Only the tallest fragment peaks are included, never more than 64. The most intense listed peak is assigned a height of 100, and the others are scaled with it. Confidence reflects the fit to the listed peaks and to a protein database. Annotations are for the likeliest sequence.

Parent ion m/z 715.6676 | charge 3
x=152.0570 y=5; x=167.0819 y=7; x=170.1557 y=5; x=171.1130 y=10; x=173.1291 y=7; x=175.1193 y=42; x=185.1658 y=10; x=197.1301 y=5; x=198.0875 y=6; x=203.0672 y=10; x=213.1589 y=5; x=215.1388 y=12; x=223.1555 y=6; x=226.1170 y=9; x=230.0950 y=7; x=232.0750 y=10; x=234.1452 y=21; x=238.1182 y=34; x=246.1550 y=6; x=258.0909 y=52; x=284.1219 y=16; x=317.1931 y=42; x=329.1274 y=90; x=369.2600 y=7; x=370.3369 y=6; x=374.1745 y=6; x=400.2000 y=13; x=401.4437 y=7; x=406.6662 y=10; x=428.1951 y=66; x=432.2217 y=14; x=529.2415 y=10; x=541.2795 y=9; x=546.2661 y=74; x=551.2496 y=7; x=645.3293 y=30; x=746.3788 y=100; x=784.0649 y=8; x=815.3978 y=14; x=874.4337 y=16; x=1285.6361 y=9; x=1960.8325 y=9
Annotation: {"175.1193": "y1+", "246.1550": "y2+", "317.1931": "y3+", "432.2217": "y4+", "546.2661": "y5+", "645.3293": "y6+", "746.3788": "y7+", "874.4337": "y8+", "203.0672": "b2+", "529.2415": "y5-NH3+", "284.1219": "b3-H2O+", "171.1130": "int AV", "185.1658": "int VI-CO", "197.1301": "int VP", "213.1589": "int VI", "230.0950": "int PC[Carbamidomethyl]-CO", "232.0750": "int C[Carbamidomethyl]A", "258.0909": "int PC[Carbamidomethyl]", "329.1274": "int PC[Carbamidomethyl]A", "428.1951": "int VPC[Carbamidomethyl]A", "541.2795": "int PC[Carbamidomethyl]AVI"}
Likeliest peptide: DSVPC[Carbamidomethyl]AVIEGDQQTVNDAAR
Estimated confidence: 90%
PTMs: carbamidomethylation on C5
Molecular formula: C86H141N27O35S
Theoretical neutral mass: 2143.9804 Da
Matched intensity: 75%
Bonds covered: 9 of 19
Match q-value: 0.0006

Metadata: Recorded for this sample: organism: Bacillus sp. enzyme=trypsin.